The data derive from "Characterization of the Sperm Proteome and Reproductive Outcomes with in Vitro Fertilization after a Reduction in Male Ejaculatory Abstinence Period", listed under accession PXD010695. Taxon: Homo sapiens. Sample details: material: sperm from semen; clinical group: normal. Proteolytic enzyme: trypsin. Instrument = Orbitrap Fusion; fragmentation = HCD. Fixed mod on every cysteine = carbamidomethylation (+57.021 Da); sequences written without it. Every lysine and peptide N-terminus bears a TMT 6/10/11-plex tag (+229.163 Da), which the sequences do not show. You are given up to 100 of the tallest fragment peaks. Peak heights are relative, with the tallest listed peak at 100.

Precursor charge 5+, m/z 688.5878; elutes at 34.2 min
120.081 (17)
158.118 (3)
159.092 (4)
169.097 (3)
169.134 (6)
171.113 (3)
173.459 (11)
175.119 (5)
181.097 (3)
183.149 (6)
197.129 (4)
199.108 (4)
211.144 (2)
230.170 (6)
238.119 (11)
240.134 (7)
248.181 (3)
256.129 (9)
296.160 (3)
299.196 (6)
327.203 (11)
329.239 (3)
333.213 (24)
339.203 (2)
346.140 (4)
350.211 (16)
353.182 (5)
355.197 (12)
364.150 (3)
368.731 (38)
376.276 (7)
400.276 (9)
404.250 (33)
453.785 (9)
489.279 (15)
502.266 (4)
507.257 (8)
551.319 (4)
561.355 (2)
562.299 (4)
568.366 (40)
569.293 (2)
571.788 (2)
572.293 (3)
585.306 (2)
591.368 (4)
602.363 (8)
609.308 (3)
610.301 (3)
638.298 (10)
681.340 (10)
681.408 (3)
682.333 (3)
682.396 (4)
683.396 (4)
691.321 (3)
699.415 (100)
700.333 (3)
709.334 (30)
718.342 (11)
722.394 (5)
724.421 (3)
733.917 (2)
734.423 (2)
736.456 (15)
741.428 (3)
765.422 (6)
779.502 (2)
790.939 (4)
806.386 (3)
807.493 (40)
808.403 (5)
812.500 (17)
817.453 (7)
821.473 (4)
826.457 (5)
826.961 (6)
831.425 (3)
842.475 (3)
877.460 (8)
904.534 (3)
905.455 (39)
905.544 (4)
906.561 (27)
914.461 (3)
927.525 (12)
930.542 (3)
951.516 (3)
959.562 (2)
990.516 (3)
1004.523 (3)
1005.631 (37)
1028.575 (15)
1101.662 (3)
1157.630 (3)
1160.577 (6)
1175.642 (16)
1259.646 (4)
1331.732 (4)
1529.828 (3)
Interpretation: VAPAPAAVVPPTGPGMAPVPTGVFTDIPISNIR
Conf.: firm
Mass error: +2.3 ppm | Explained intensity: 57% | Cleavages seen: 17 of 32 | Protein's organism: Homo sapiens | Observed mass: 3437.903 Da | Residues whose order the peaks leave open: P3-A4, P5-A6, P10-V19, P20-T21, G22-V23, S30-I32
Fragment assignments:
| m/z | ion |
|---|---|
| 120.081 | Imm-F |
| 169.097 | internal AP |
| 169.134 | internal VP-CO |
| 171.113 | internal AV |
| 175.119 | y1 |
| 181.097 | internal PT-H2O |
| 183.149 | internal IP-CO |
| 197.129 | internal VP |
| 199.108 | internal PT |
| 211.144 | internal IP |
| 230.170 | cleaved tag |
| 238.119 | internal PTG-H2O |
| 240.134 | internal APA |
| 256.129 | internal PTG |
| 296.160 | internal PPT |
| 329.239 | b1 |
| 339.203 | internal PAAV |
| 346.140 | internal FTD-H2O |
| 350.211 | y6++ |
| 353.182 | internal PPTG |
| 355.197 | internal VPTG |
| 364.150 | internal FTD |
| 400.276 | b2 |
| 489.279 | y4 |
| 502.266 | internal PTGVF |
| 507.257 | internal PPTGPG |
| 551.319 | internal PVPTGV |
| 568.366 | b4 |
| 602.363 | y5 |
| 681.408 | y6-H2O |
| 699.415 | y6 |
| 736.456 | b6 |
| 765.422 | y14++ |
| 779.502 | a7 |
| 807.493 | b7 |
| 812.500 | y7 |
| 906.561 | b8 |
| 927.525 | y8 |
| 1005.631 | b9 |
| 1028.575 | y9 |
| 1157.630 | y10-H2O |
| 1175.642 | y10 |
| 1331.732 | y12 |
| 1529.828 | y14 |